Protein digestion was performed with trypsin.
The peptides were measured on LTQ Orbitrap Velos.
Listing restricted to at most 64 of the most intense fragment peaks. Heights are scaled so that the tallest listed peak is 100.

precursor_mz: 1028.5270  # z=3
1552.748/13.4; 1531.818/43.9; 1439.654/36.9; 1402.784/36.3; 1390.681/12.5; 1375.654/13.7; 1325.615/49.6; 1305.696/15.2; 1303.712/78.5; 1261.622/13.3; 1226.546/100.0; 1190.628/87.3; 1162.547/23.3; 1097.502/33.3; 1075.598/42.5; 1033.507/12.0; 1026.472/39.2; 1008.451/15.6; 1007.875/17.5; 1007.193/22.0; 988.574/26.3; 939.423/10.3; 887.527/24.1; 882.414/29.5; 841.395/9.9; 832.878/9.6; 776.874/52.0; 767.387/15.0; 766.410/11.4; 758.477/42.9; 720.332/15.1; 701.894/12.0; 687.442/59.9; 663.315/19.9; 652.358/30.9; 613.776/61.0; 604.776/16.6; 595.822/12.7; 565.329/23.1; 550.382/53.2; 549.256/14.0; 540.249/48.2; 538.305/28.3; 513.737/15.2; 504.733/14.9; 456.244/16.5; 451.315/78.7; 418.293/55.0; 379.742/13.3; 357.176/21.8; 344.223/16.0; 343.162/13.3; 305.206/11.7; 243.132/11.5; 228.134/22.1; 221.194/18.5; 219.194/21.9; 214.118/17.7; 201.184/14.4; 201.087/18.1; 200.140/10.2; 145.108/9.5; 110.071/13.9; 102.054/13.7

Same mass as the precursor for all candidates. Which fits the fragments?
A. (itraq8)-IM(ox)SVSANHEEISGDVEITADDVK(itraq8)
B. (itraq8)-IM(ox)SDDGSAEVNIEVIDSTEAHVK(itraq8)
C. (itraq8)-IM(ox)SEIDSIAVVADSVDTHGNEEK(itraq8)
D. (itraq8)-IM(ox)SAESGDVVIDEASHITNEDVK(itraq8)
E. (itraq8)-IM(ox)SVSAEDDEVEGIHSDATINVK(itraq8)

It's B: (itraq8)-IM(ox)SDDGSAEVNIEVIDSTEAHVK(itraq8). Matched b and y ions stand at 5 for A, 29 for B, 4 for C, 5 for D and 5 for E.

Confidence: secure
Fragment ions: 451.315 y1 | 550.382 y2 | 687.442 y3 | 344.223 y3++ | 758.477 y4 | 379.742 y4++ | 887.527 y5 | 988.574 y6 | 1075.598 y7 | 538.305 y7++ | 1190.628 y8 | 595.822 y8++ | 1303.712 y9 | 1402.784 y10 | 701.894 y10++ | 1531.818 y11 | 766.410 y11++ | 418.293 b1 | 565.329 b2 | 652.358 b3 | 767.387 b4 | 882.414 b5 | 939.423 b6 | 1026.472 b7 | 1097.502 b8 | 1226.546 b9 | 1325.615 b10 | 1439.654 b11 | 1552.748 b12 | 1008.451 b7-H2O | 1033.507 b8-CH4SO | 1162.547 b9-CH4SO | 1261.622 b10-CH4SO | 1375.654 b11-CH4SO | 1007.193 parent-CH4SO+++ | 200.140 internal NI-CO | 201.087 internal AE | 214.118 internal VN | 228.134 internal NI | 243.132 internal IE | 343.162 internal EVN | 357.176 internal NIE | 456.244 internal EVNI | 102.054 imm E | 110.071 imm H